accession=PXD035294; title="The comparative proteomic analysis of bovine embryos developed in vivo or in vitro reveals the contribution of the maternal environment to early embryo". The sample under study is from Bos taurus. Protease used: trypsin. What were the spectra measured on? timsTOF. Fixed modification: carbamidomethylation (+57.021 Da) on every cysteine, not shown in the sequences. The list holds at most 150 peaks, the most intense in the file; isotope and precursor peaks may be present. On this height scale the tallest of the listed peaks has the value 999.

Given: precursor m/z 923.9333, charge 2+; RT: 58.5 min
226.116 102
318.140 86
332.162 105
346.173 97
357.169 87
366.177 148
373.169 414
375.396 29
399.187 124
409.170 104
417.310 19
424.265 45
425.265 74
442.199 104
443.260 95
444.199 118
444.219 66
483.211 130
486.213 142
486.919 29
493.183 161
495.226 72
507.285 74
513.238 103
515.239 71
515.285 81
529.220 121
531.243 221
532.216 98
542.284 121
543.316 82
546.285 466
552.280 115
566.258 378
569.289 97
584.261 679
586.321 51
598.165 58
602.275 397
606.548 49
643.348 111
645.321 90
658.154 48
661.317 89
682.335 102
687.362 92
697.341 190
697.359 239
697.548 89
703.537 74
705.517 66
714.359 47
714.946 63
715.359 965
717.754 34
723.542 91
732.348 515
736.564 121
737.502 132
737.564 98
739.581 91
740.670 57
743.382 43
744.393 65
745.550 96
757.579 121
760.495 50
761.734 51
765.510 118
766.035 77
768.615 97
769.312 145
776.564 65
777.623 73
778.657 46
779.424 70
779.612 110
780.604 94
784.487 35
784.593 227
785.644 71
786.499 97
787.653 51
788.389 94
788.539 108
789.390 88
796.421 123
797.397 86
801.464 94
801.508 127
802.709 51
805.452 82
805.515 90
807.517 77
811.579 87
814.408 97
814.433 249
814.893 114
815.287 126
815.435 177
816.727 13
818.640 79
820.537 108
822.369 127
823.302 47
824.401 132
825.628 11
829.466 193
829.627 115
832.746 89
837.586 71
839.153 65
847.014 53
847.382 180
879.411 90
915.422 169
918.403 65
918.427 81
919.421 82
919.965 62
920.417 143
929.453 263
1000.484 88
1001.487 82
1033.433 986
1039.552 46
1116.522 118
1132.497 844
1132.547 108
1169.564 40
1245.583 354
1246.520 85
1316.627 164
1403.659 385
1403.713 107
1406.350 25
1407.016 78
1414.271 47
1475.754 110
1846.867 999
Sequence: AEATASALVDADADLEER (high, 99%)
Monoisotopic mass: 1845.8592 Da; Precursor error: -3.9 ppm; Intensity explained: 50%; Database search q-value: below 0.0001; From protein: Charged multivesicular body protein 2A (CHMP2A, Q3T0U5); Location: 198-215; Species: Bos taurus; Order not shown by the fragments: A1-A3, L15-R18
Peak annotations: 373.169 -> b(4); 444.199 -> b(5); 513.238 -> b(6)-H2O; 531.243 -> b(6); 546.285 -> y(4); 584.261 -> b(7)-H2O; 602.275 -> b(7); 661.317 -> y(5); 687.362 -> a(8); 697.359 -> b(8)-H2O; 715.359 -> b(8); 732.348 -> y(6); 788.389 -> y(15)²⁺; 796.421 -> b(9)-H2O; 814.433 -> b(9); 814.893 -> y(16)-H2O²⁺; 815.435 -> b(9)+i; 847.382 -> y(7); 879.411 -> y(17)-H2O²⁺; 915.422 -> precursor-NH3²⁺; 918.427 -> y(8); 929.453 -> b(10); 1000.484 -> b(11); 1001.487 -> b(11)+i; 1033.433 -> y(9); 1132.497 -> y(10); 1245.583 -> y(11); 1316.627 -> y(12); 1403.659 -> y(13); 1846.867 -> precursor